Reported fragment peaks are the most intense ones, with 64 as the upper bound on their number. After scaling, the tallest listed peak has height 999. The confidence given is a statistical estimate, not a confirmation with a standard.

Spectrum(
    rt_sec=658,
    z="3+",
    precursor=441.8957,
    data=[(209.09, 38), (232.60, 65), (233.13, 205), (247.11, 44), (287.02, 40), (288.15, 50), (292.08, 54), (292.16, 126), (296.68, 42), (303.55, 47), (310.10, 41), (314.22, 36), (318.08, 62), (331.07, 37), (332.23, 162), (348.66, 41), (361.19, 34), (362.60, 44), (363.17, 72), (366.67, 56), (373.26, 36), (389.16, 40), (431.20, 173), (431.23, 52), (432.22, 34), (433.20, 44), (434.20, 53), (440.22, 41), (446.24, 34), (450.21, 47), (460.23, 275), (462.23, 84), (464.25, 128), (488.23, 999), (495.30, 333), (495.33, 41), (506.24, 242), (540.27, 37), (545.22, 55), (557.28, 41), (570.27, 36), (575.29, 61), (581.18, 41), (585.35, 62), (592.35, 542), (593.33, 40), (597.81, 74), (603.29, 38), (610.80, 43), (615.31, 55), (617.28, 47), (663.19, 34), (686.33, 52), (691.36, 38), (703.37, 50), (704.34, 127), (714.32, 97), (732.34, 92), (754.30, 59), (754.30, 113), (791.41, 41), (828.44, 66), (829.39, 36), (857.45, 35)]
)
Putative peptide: EYRGPEPYKGK
Match confidence: secure, 99%
Elemental formula: C60H90N16O18; Monoisotopic mass: 1322.6619 Da; Matched intensity: 56%; Bonds covered: 6 of 10; Residues whose order the peaks leave open: Y2-G4, K9-K11
Matched peaks: {"332.23": "y3+ +KGK", "495.30": "y4+ +Y", "592.35": "y5+ +P", "361.19": "y6++ +E", "597.81": "y10++", "506.24": "b4+", "603.29": "b5+ +P", "732.34": "b6+ +E", "366.67": "b6++", "829.39": "b7+ +P", "314.22": "y3-H2O+", "703.37": "y6-H2O+", "857.45": "y8-H2O+", "431.20": "b3-H2O+", "488.23": "b4-H2O+", "714.32": "b6-H2O+", "575.29": "a5+", "704.34": "a6+", "292.16": "int. YK"}

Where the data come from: The biological material was derived from Brucella abortus. Recorded for this sample: material: cell lysate; extract: Strep-tag affinity pull-down of MpcA (MagStrep XT beads). Protein digestion was performed with trypsin. Run on timsTOF Pro.